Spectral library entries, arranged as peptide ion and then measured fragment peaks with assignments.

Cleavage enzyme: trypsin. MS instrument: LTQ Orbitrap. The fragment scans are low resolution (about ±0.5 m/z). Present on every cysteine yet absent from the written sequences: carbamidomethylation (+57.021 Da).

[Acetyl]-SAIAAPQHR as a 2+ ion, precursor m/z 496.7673
157.2 / 3,
175.2 / 4 y1,
183.0 / 3 b2-H2O,
191.0 / 3,
201.2 / 2 b2,
219.1 / 4,
268.3 / 3,
269.2 / 6,
274.3 / 2,
285.7 / 2,
286.3 / 10 a3,
288.3 / 1,
291.3 / 1,
292.4 / 2,
296.3 / 2,
312.4 / 3,
314.2 / 27 b3,
315.3 / 4,
318.2 / 15,
333.2 / 3,
340.3 / 14 y6 2+,
340.9 / 2,
345.3 / 3,
350.4 / 3,
367.3 / 5 b4-H2O,
383.9 / 2,
385.1 / 55 b4,
386.3 / 8 b4 13C,
387.7 / 2,
397.0 / 23 y7 2+,
401.9 / 6,
403.0 / 3,
410.0 / 1,
411.2 / 2,
419.7 / 3,
423.0 / 8,
432.4 / 10 y8 2+,
433.3 / 2,
437.8 / 2,
439.0 / 2,
440.3 / 5 y3,
441.1 / 3,
443.1 / 2,
445.4 / 2,
446.8 / 16,
447.6 / 10,
449.9 / 2,
451.3 / 2,
452.7 / 2,
454.9 / 6,
456.1 / 22 b5,
457.3 / 6 b5 13C,
458.5 / 3,
460.8 / 2,
464.8 / 16,
465.5 / 6,
466.4 / 3,
467.7 / 2,
469.6 / 2,
470.6 / 3,
472.4 / 3,
473.6 / 4,
474.5 / 3,
475.8 / 3,
477.5 / 1,
478.7 / 22,
479.6 / 5,
482.3 / 2,
485.6 / 4,
487.2 / 35,
488.1 / 69 precursor-H2O 2+,
489.1 / 2,
490.6 / 8,
491.6 / 2,
515.7 / 2,
530.5 / 2,
537.3 / 100 y4,
538.5 / 17 y4 13C,
574.5 / 3,
608.5 / 61 y5,
609.4 / 10 y5 13C,
630.3 / 4,
631.7 / 2,
644.4 / 2,
675.4 / 24,
676.6 / 3,
679.4 / 79 y6,
680.4 / 17 y6 13C,
701.4 / 3,
774.5 / 10,
775.6 / 2,
785.6 / 2,
792.5 / 3 y7,
795.0 / 2,
795.7 / 2,
796.6 / 2,
818.6 / 8,
819.6 / 3,
845.3 / 2,
847.1 / 2
Estimated confidence: 0.99

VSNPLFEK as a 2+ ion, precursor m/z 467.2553
159.2 / 3 a2,
175.1 / 2,
187.2 / 6 b2,
209.2 / 1,
233.3 / 5,
237.2 / 2,
261.0 / 5,
272.3 / 4,
276.2 / 1,
299.2 / 1,
301.1 / 3 b3,
337.5 / 74,
372.8 / 2,
373.4 / 9,
374.3 / 9,
375.0 / 2,
380.3 / 2 b4-H2O,
381.4 / 1,
394.1 / 4,
396.3 / 2,
397.3 / 3,
398.4 / 14 b4,
399.3 / 1 b4 13C,
414.4 / 1,
417.7 / 2,
423.3 / 5 y3,
426.0 / 2,
437.2 / 14,
438.2 / 1,
441.1 / 2,
443.0 / 1,
446.3 / 2,
448.4 / 1,
449.3 / 4,
450.0 / 24,
451.2 / 2,
455.9 / 1,
458.3 / 100 precursor-H2O 2+,
459.0 / 28,
460.8 / 5,
461.7 / 5,
497.4 / 3,
498.6 / 2,
511.4 / 2,
520.5 / 3,
536.4 / 21 y4,
537.4 / 3 y4 13C,
543.3 / 2,
544.3 / 5,
596.3 / 2,
617.5 / 2,
627.3 / 2,
633.5 / 39 y5,
634.5 / 4 y5 13C,
635.4 / 4,
645.3 / 2,
657.5 / 4,
658.6 / 1,
672.4 / 5,
673.4 / 17,
674.3 / 4,
721.6 / 4,
731.7 / 1,
747.4 / 50 y6,
748.4 / 11 y6 13C,
759.5 / 2 a7,
770.8 / 1,
787.5 / 3 b7,
816.6 / 2,
817.5 / 1,
834.5 / 12 y7,
835.6 / 2 y7 13C,
844.5 / 1,
845.4 / 2
Estimated confidence: 0.99

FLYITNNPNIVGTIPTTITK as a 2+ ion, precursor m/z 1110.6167
361.4 / 2 y3,
424.4 / 1,
462.3 / 2 y4,
497.6 / 2,
514.1 / 1,
625.4 / 1,
642.3 / 3,
660.5 / 100 y6,
661.4 / 16 y6 13C,
717.2 / 1,
734.9 / 1,
752.5 / 2 b6,
753.5 / 1,
773.5 / 10 y7,
774.8 / 2,
831.3 / 2,
832.5 / 3,
842.9 / 2,
849.3 / 9 b7-NH3,
850.4 / 3 b7-NH3 13C,
866.4 / 8 b7,
867.4 / 2 b7 13C,
874.5 / 2 y8,
899.4 / 10 y17 2+,
928.5 / 1,
931.6 / 42 y9,
932.6 / 11 y9 13C,
978.6 / 2,
980.4 / 4,
981.3 / 6,
1012.5 / 2,
1028.8 / 1,
1030.7 / 22 y10,
1031.7 / 7 y10 13C,
1035.2 / 1,
1080.3 / 1,
1093.0 / 7,
1093.8 / 3,
1102.0 / 50 precursor-H2O 2+,
1102.8 / 9,
1137.7 / 1,
1143.9 / 2 y11,
1156.6 / 2,
1172.6 / 3 b10-H2O,
1173.7 / 7 b10-NH3,
1175.0 / 2,
1175.9 / 1,
1190.5 / 14 b10,
1191.5 / 6 b10 13C,
1254.8 / 2,
1255.6 / 1,
1257.9 / 1,
1272.4 / 11,
1273.6 / 5,
1289.7 / 23 b11,
1290.8 / 15 b11 13C,
1346.7 / 1 b12,
1354.2 / 2,
1354.8 / 20 y13,
1355.8 / 15 y13 13C,
1413.9 / 1,
1414.9 / 2,
1429.8 / 4 b13-H2O,
1430.8 / 2,
1431.8 / 2,
1447.7 / 5 b13,
1448.8 / 2 b13 13C,
1468.8 / 7 y14,
1469.9 / 2 y14 13C,
1509.0 / 1,
1525.6 / 10,
1526.7 / 7,
1527.9 / 2,
1542.9 / 19 b14-H2O,
1543.9 / 27 b14-NH3,
1544.9 / 10 b14-NH3 13C,
1560.8 / 52 b14,
1561.9 / 27 b14 13C,
1583.0 / 4 y15,
1583.9 / 4 y15 13C,
1683.9 / 7 y16,
1685.1 / 6 y16 13C,
1759.2 / 2 b16,
1760.0 / 2 b16 13C,
1841.6 / 2,
1842.4 / 1,
1844.1 / 1,
1860.2 / 5 b17,
1861.2 / 1 b17 13C,
1954.9 / 1,
1956.0 / 1,
1957.1 / 3,
1973.1 / 7 b18,
1974.0 / 6 b18 13C
Estimated confidence: 0.99

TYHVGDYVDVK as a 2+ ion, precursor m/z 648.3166
199.1 / 1,
228.4 / 3 y2-H2O,
237.2 / 4 a2,
246.3 / 14 y2,
247.3 / 1,
275.2 / 1,
301.2 / 1,
333.5 / 1,
340.2 / 1,
359.6 / 1,
361.2 / 3,
374.2 / 2 a3,
384.3 / 4 b3-H2O,
389.3 / 1,
402.3 / 16 b3,
403.3 / 4 b3 13C,
417.6 / 1,
422.4 / 4,
428.3 / 1,
445.4 / 1,
457.3 / 1,
460.5 / 1,
473.4 / 1,
474.5 / 2,
501.4 / 18 b4,
502.4 / 3 b4 13C,
516.5 / 100 y9 2+,
517.5 / 1,
526.2 / 1,
533.3 / 3,
543.2 / 2,
547.8 / 5,
548.7 / 5,
549.4 / 6,
550.1 / 3,
558.3 / 2 b5,
567.0 / 1,
576.5 / 2,
585.1 / 3,
598.2 / 2,
609.1 / 9,
613.4 / 1,
617.4 / 2,
618.4 / 1,
622.1 / 15,
623.4 / 8,
624.5 / 4,
625.5 / 1,
626.8 / 5,
630.6 / 11,
631.5 / 2,
636.0 / 1,
636.7 / 1,
639.5 / 45 precursor-H2O 2+,
642.4 / 6,
643.2 / 1,
673.5 / 7 b6,
674.3 / 2 b6 13C,
730.5 / 1,
738.7 / 2,
753.5 / 4,
786.3 / 7,
787.3 / 2,
795.5 / 35 y7,
796.6 / 8 y7 13C,
824.5 / 1,
836.6 / 2 b7,
885.4 / 1,
894.6 / 18 y8,
895.7 / 4 y8 13C,
935.6 / 5 b8,
963.4 / 3,
997.5 / 2,
1031.6 / 7 y9,
1032.7 / 3,
1050.5 / 39 b9,
1051.6 / 12 b9 13C,
1097.5 / 3,
1098.7 / 1,
1149.7 / 6 b10,
1150.7 / 3 b10 13C
Estimated confidence: 0.99

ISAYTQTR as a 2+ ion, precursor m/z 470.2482
173.1 / 4 a2,
175.1 / 3 y1,
183.1 / 2 b2-H2O,
201.1 / 13 b2,
209.3 / 2,
212.2 / 1,
223.2 / 4,
226.0 / 2,
244.2 / 2,
251.1 / 6,
252.3 / 1,
254.2 / 7 b3-H2O,
261.3 / 1,
272.2 / 4 b3,
276.1 / 6 y2,
285.1 / 1,
293.0 / 10,
294.2 / 2,
315.1 / 2,
335.1 / 2,
336.2 / 1,
349.9 / 2,
361.3 / 9 y6-H2O 2+,
365.3 / 4,
370.6 / 1,
372.2 / 1,
376.2 / 1,
377.0 / 3,
390.1 / 2,
392.2 / 1,
393.2 / 1,
404.1 / 10 y3,
405.1 / 2 y3 13C,
407.5 / 5,
408.3 / 1,
411.3 / 1,
413.8 / 4 y7 2+,
415.9 / 2,
417.4 / 1,
418.4 / 1,
426.0 / 1,
426.8 / 1,
427.9 / 2,
428.9 / 12,
430.0 / 9,
434.1 / 1,
435.2 / 9 b4,
436.2 / 2 b4 13C,
438.9 / 2,
439.7 / 2,
444.0 / 1,
445.9 / 2,
446.6 / 4,
447.9 / 3,
450.1 / 1,
451.8 / 3,
452.8 / 37,
454.0 / 5,
458.8 / 2,
461.3 / 100 precursor-H2O 2+,
461.9 / 40,
463.6 / 4,
464.6 / 6,
502.5 / 1,
504.8 / 2,
505.4 / 26 y4,
506.4 / 5 y4 13C,
508.8 / 2,
518.3 / 3 b5-H2O,
522.5 / 2,
533.4 / 1,
536.4 / 2,
646.6 / 2,
664.6 / 4,
668.4 / 32 y5,
669.4 / 7 y5 13C,
687.5 / 6,
688.6 / 12,
689.6 / 2,
721.6 / 4,
729.5 / 3,
739.4 / 83 y6,
740.5 / 17 y6 13C,
747.4 / 1,
765.5 / 2,
767.6 / 2,
793.5 / 1,
800.9 / 1,
801.6 / 2,
808.6 / 5,
809.5 / 2,
826.5 / 19 y7,
827.5 / 4 y7 13C,
836.6 / 2
Estimated confidence: 0.99